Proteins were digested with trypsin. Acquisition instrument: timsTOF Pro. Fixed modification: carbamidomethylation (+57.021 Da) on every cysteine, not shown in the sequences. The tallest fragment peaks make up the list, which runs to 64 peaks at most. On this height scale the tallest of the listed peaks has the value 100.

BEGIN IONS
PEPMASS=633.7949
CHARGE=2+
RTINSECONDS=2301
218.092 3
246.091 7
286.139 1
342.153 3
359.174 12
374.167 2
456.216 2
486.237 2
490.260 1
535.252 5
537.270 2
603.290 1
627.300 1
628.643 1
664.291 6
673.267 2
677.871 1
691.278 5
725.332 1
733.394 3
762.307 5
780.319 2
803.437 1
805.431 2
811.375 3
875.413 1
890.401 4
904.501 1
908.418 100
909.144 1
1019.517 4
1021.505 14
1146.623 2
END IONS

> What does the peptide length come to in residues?
The peptide is 11 residues long.

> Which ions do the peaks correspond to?
ion	m/z
y5	535.252
y6 +E	664.291
y7 +F	811.375
y8 +P	908.418
y9 +I	1021.505
b2 +NM	246.091
b3 +I	359.174
b5 +PF	603.290
y8-H2O	890.401
b3-NH3	342.153
a2	218.092
internal PFEGME	691.278

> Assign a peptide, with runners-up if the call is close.
NMIPFEGMEAK
Confidence: very high

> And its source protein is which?
Ribonucleoside-diphosphate reductase, alpha chain (BKM63_19655, A0A1J7BNB6), residues 351 to 361.

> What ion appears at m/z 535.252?
The signal at m/z 535.252 corresponds to y5, namely the last 5 residues (GMEAK), charge 1+.